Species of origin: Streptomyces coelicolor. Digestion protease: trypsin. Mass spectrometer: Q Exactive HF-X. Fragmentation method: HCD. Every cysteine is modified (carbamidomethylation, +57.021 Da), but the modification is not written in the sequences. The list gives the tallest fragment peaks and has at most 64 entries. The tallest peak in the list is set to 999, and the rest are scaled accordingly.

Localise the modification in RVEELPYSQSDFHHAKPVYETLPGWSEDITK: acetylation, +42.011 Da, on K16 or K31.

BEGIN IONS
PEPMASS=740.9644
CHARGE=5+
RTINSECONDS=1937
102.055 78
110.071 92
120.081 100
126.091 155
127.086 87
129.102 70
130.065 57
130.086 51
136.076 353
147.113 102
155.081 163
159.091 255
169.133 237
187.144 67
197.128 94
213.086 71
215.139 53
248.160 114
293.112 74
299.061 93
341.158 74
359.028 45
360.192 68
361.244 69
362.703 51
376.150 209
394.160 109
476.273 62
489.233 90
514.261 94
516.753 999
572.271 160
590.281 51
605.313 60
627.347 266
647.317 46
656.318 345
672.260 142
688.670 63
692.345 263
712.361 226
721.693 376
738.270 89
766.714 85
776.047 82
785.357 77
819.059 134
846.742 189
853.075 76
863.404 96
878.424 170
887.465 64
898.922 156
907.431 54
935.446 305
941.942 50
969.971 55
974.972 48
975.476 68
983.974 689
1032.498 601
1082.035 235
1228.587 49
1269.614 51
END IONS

Modified at K16: RVEELPYSQSDFHHAK[+42.0106]PVYETLPGWSEDITK. Evidence: y9++ at 516.753, b16++ at 983.974 and y9 at 1032.498. Fits K16. Does not fit K31.

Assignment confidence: very high, 99%
What each peak is: 102.055 -> immonium E; 110.071 -> immonium H; 120.081 -> b2-NH3++; 126.091 -> immonium K(ac)-NH3; 127.086 -> internal-PG-CO; 129.102 -> y1-H2O; 130.086 -> y1-NH3; 136.076 -> immonium Y; 147.113 -> y1; 155.081 -> internal-PG; 159.091 -> immonium W; 169.133 -> internal-PV-CO; 187.144 -> internal-TL-CO; 197.128 -> internal-PV; 215.139 -> internal-TL; 248.160 -> y2; 293.112 -> internal-YE; 341.158 -> internal-PGW; 360.192 -> internal-PVY; 361.244 -> y3; 362.703 -> b6++; 376.150 -> internal-YET-H2O; 394.160 -> internal-YET; 476.273 -> y4; 489.233 -> internal-PVYE; 514.261 -> b4; 516.753 -> y9++; 590.281 -> internal-PVYET; 605.313 -> y5; 627.347 -> b5; 656.318 -> b16+++; 672.260 -> internal-PGWSED; 688.670 -> b17+++; 692.345 -> y6; 721.693 -> b18+++; 776.047 -> b19+++; 819.059 -> b20+++; 863.404 -> b14++; 878.424 -> y7; 887.465 -> b7; 898.922 -> b15++; 935.446 -> y8; 974.972 -> b16-H2O++; 975.476 -> b16-H2O++ isotope; 983.974 -> b16++; 1032.498 -> y9; 1082.035 -> b18++; 1269.614 -> b21-H2O++